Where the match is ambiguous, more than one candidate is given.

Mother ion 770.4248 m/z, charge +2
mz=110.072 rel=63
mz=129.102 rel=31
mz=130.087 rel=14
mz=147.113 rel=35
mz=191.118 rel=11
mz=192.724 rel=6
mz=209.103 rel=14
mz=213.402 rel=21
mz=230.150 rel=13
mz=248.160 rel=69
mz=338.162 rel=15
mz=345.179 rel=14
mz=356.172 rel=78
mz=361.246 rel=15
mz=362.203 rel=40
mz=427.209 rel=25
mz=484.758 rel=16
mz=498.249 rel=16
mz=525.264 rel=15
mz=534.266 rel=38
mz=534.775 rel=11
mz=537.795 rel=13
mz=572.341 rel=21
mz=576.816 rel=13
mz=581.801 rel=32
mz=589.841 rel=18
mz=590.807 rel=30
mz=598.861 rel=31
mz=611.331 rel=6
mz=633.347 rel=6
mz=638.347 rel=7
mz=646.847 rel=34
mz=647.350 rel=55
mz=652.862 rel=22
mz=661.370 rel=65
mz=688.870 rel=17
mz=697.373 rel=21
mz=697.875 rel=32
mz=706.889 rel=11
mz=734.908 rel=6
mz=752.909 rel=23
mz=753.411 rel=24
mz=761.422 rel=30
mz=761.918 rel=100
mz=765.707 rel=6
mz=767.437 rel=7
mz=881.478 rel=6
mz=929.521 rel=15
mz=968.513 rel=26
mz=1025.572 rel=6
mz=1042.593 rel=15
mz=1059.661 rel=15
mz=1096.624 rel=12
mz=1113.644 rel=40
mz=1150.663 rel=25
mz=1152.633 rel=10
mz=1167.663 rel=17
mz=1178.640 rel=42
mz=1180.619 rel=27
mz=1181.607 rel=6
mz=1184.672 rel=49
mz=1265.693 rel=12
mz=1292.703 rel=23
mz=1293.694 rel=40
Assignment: AFHAALRNSPINTK
Certainty: firm, 99%
PTMs: none | Intensity explained: 68% | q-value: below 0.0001 | Taxon: Mus musculus | Stretches of unproven order: P10-I11
Marked peaks:
mz=110.072 rel=63 ion=H immonium
mz=129.102 rel=31 ion=y1-H2O
mz=130.087 rel=14 ion=y1-NH3
mz=147.113 rel=35 ion=y1
mz=191.118 rel=11 ion=a2
mz=192.724 rel=6 ion=none
mz=209.103 rel=14 ion=internal-HA
mz=213.402 rel=21 ion=none
mz=230.150 rel=13 ion=y2-H2O
mz=248.160 rel=69 ion=y2
mz=338.162 rel=15 ion=b3-H2O
mz=345.179 rel=14 ion=y3-NH3
mz=356.172 rel=78 ion=b3
mz=361.246 rel=15 ion=none
mz=362.203 rel=40 ion=y3
mz=427.209 rel=25 ion=b4
mz=484.758 rel=16 ion=b9++
mz=498.249 rel=16 ion=b5
mz=525.264 rel=15 ion=none
mz=534.266 rel=38 ion=none
mz=534.775 rel=11 ion=none
mz=537.795 rel=13 ion=none
mz=572.341 rel=21 ion=y5
mz=576.816 rel=13 ion=none
mz=581.801 rel=32 ion=none
mz=589.841 rel=18 ion=none
mz=590.807 rel=30 ion=none
mz=598.861 rel=31 ion=none
mz=611.331 rel=6 ion=b6
mz=633.347 rel=6 ion=none
mz=638.347 rel=7 ion=none
mz=646.847 rel=34 ion=b12++
mz=647.350 rel=55 ion=none
mz=652.862 rel=22 ion=y12-NH3++
mz=661.370 rel=65 ion=y12++
mz=688.870 rel=17 ion=b13-NH3++
mz=697.373 rel=21 ion=b13++
mz=697.875 rel=32 ion=b13++ M+1
mz=706.889 rel=11 ion=none
mz=734.908 rel=6 ion=y13++
mz=752.909 rel=23 ion=none
mz=753.411 rel=24 ion=none
mz=761.422 rel=30 ion=parent-H2O++
mz=761.918 rel=100 ion=parent-NH3++
mz=765.707 rel=6 ion=none
mz=767.437 rel=7 ion=b7
mz=881.478 rel=6 ion=b8
mz=929.521 rel=15 ion=y8
mz=968.513 rel=26 ion=b9
mz=1025.572 rel=6 ion=y9-NH3
mz=1042.593 rel=15 ion=y9
mz=1059.661 rel=15 ion=none
mz=1096.624 rel=12 ion=y10-NH3
mz=1113.644 rel=40 ion=y10
mz=1150.663 rel=25 ion=none
mz=1152.633 rel=10 ion=none
mz=1167.663 rel=17 ion=y11-NH3
mz=1178.640 rel=42 ion=b11
mz=1180.619 rel=27 ion=none
mz=1181.607 rel=6 ion=none
mz=1184.672 rel=49 ion=y11
mz=1265.693 rel=12 ion=none
mz=1292.703 rel=23 ion=b12
mz=1293.694 rel=40 ion=none

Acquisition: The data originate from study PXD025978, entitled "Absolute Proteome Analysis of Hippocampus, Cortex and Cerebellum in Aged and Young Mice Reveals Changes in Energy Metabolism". Sample: Mus musculus. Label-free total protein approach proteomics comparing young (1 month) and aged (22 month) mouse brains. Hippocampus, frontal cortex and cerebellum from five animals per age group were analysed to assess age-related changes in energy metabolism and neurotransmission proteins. Experimental condition: strain: C57BL/10J; extract: SDS lysate, MED FASP LysC and trypsin digest. The sample was digested using trypsin. MS2 spectra: HCD, acquired on Q Exactive HF.